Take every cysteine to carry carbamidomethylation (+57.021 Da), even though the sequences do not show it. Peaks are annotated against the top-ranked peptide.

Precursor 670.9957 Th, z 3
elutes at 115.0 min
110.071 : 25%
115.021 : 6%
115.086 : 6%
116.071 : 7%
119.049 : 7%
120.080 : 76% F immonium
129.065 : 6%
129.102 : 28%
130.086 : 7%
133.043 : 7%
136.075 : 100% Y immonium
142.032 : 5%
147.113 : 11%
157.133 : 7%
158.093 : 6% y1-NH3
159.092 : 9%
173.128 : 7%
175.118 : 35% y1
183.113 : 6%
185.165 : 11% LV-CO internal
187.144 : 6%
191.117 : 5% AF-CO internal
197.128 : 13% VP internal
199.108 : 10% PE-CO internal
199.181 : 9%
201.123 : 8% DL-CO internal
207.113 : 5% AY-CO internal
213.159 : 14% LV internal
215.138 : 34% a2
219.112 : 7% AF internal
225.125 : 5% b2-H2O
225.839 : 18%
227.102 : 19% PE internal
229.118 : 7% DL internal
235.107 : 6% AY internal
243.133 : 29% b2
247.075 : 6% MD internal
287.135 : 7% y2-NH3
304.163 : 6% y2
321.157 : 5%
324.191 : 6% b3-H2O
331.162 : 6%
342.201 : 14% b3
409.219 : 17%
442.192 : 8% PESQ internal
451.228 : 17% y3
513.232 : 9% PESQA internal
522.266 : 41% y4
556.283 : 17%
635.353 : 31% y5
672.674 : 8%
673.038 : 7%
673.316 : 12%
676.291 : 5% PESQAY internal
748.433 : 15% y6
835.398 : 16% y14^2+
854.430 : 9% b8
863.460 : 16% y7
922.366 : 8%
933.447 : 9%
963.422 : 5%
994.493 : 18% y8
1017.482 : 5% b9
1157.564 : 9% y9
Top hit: ELVPESQAYMDLLAFER (firm, 99%)
Elemental formula: C90H139N21O29S; Matched intensity: 70%; Bond coverage: 11 of 16; Precursor neutral mass: 2009.965 Da; Stretches of unproven order: E1-L2, P4-A8

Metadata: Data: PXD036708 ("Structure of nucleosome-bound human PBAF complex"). Sample from Homo sapiens. The sample: strain: Expi293F; material: purified recombinant PBAF complex bound to acetylated nucleosome; treatment: DSS cross-linking with ADP-BeF3. Proteins were digested with trypsin. Fragmentation was carried out by HCD, with Q Exactive as the instrument.